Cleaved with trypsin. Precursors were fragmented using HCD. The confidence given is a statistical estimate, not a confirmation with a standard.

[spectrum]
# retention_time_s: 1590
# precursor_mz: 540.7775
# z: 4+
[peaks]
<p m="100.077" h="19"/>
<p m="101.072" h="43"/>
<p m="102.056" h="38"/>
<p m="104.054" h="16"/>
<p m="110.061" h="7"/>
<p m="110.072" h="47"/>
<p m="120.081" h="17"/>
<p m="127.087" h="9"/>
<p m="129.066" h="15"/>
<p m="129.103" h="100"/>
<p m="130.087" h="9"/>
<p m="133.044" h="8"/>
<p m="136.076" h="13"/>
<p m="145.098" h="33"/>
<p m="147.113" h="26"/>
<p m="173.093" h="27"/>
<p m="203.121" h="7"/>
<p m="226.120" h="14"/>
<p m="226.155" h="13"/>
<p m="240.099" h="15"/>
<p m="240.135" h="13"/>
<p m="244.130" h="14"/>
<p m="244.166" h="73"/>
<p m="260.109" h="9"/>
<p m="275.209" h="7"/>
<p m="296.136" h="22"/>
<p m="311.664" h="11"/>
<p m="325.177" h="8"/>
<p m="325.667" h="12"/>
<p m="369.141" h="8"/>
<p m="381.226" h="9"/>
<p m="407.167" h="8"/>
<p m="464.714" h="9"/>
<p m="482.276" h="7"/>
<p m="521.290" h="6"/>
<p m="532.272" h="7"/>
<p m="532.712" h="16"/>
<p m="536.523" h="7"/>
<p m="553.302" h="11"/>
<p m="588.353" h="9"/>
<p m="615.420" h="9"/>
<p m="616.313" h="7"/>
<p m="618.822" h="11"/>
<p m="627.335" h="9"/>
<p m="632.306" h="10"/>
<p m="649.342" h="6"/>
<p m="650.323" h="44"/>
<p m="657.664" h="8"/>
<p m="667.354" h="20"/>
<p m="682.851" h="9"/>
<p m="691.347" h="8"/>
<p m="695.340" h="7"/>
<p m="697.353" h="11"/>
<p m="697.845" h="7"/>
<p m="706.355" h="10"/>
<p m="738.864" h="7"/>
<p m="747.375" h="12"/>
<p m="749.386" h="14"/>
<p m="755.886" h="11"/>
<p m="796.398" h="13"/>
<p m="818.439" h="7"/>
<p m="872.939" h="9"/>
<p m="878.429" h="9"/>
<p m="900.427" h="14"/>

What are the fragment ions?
[(147.113, "y1 +K"), (244.166, "y2 +P"), (381.226, "y3 +H"), (482.276, "y4 +T"), (667.354, "y6 +QG"), (796.398, "y7 +E"), (706.355, "y12^2"), (755.886, "y13^2 +V"), (872.939, "y15^2 +SF"), (173.093, "b2 +AT"), (650.323, "b6"), (749.386, "b7 +V"), (878.429, "b8 +E"), (553.302, "b10^2 +KV"), (618.822, "b11^2 +M"), (682.851, "b12^2 +Q"), (747.375, "b13^2 +E"), (129.103, "y1-H2O"), (130.087, "y1-NH3"), (226.155, "y2-H2O"), (521.290, "y5-H2O"), (649.342, "y6-H2O"), (325.177, "y6-H2O^2"), (325.667, "y6-NH3^2"), (697.353, "y12-H2O^2"), (697.845, "y12-NH3^2"), (632.306, "b6-H2O"), (738.864, "b13-NH3^2"), (145.098, "a2"), (536.523, "prec-NH3^4"), (244.130, "internal DK"), (260.109, "internal MQ"), (296.136, "internal GTH"), (101.072, "imm. Q"), (102.056, "imm. E"), (104.054, "imm. M"), (110.072, "imm. H"), (120.081, "imm. F")]

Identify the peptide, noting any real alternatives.
ATDKSFVEKVMQEQGTHPK
Posterior probability: 99%

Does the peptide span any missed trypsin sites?
2, located after K4 and K9.